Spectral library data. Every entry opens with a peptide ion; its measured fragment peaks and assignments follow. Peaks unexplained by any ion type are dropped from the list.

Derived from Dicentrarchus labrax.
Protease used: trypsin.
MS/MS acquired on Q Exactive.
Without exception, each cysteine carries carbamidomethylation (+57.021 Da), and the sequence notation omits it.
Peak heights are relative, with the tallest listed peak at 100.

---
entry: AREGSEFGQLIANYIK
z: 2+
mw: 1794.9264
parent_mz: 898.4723
moz: [1536.737, 1509.752, 1508.742, 1373.687, 1260.634, 1259.639, 1188.604, 1160.604, 1075.518, 1047.518, 962.431, 777.352, 630.283, 608.340, 538.263, 537.304, 423.259, 260.197, 186.087, 147.113, 136.076, 130.086, 129.102]
height: [35, 30, 26, 58, 39, 34, 66, 23, 72, 35, 54, 19, 29, 46, 33, 25, 21, 48, 30, 100, 75, 65, 74]
annotation: ["b14", "a14 iso1", "a14", "b13", "b12 iso1", "b12", "b11", "a11", "b10", "a10", "b9", "b7", "b6", "y5", "b10^2", "y4", "y3", "y2", "internal-GQ", "y1", "imm. Y", "y1-NH3", "y1-H2O"]
Probability: 0.99

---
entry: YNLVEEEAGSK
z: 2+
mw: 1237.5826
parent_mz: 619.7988
moz: [961.483, 848.399, 749.331, 731.323, 491.246, 391.197, 362.203, 291.166, 278.114, 261.087, 250.119, 228.134, 200.139, 147.113, 136.076, 130.086, 129.102, 87.056, 86.097]
height: [17, 29, 39, 8, 9, 16, 18, 12, 69, 17, 10, 7, 7, 11, 100, 5, 11, 9, 47]
annotation: ["y9", "y8", "y7", "b6-NH3", "y5", "b3", "y4", "y3", "b2", "b2-NH3", "a2", "internal-NL", "internal-NL-CO", "y1", "imm. Y", "y1-NH3", "y1-H2O", "imm. N", "imm. L/I"]
Probability: 0.99

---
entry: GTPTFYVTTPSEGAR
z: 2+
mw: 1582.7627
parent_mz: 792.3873
moz: [1227.600, 1080.529, 917.467, 818.399, 717.353, 649.299, 616.304, 509.239, 486.235, 346.175, 339.166, 328.165, 311.138, 303.177, 300.154, 283.143, 238.118, 199.108, 181.097, 175.119, 171.113, 136.075, 120.081]
height: [24, 75, 76, 100, 21, 13, 44, 14, 12, 13, 9, 22, 6, 13, 10, 7, 9, 29, 26, 14, 14, 8, 20]
annotation: ["y11", "y10", "y9", "y8", "y7", "b6-H2O", "y6", "internal-PTFY", "b5-H2O", "internal-PTF", "b4-H2O", "internal-PTF-H2O", "internal-FY", "y3", "internal-TPT", "internal-FY-CO", "b3-H2O", "internal-TP", "internal-TP-H2O", "y1", "internal-TP-CO", "imm. Y", "imm. F"]
Probability: 0.99